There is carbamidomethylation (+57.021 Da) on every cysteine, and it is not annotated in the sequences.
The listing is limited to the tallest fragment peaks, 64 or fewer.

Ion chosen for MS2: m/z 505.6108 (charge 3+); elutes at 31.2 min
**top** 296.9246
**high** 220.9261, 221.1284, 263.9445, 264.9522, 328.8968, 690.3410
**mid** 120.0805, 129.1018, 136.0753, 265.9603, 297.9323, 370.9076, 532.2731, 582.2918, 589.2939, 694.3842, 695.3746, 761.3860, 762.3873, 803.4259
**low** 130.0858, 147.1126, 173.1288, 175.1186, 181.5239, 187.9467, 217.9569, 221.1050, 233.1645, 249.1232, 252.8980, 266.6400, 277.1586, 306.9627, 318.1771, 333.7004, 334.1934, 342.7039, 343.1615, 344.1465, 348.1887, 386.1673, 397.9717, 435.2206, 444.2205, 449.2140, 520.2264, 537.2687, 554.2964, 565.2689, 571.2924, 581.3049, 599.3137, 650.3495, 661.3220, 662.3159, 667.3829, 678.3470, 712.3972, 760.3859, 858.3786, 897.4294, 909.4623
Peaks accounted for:
b2-H2O++: 120.0805
y1-H2O+: 129.1018
y1-NH3+: 130.0858
y1+: 147.1126
y6++: 266.6400
internal DNL: 343.1615
y4+: 348.1887
internal PSGSG: 386.1673
y5+: 435.2206
y6+: 532.2731
b5-H2O+: 581.3049
b5-NH3+: 582.2918
y7+: 589.2939
b5+: 599.3137
y8+: 690.3410
b6-H2O+: 694.3842
b6-NH3+: 695.3746
b6+: 712.3972
y9+: 803.4259
Ranked matches:
- QKDNLLITGPSGSGK [99%]
Molecular formula: C64H111N19O23; Theoretical neutral mass: 1513.8100 Da; Precursor mass error: +0.4 ppm; Share of listed intensity explained: 29%; Precursor neutral mass: 1513.811 Da; Order not fixed by the main ion series: Q1-L5, G12-G14

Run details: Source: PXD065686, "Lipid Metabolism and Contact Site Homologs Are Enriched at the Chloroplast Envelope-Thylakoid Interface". The analysed material came from Lathyrus oleraceus. Conditions of this sample: material: chloroplast membrane fraction; extract: sucrose gradient membrane fraction, in-gel tryptic digest. Digested with trypsin. Measured on Orbitrap Eclipse.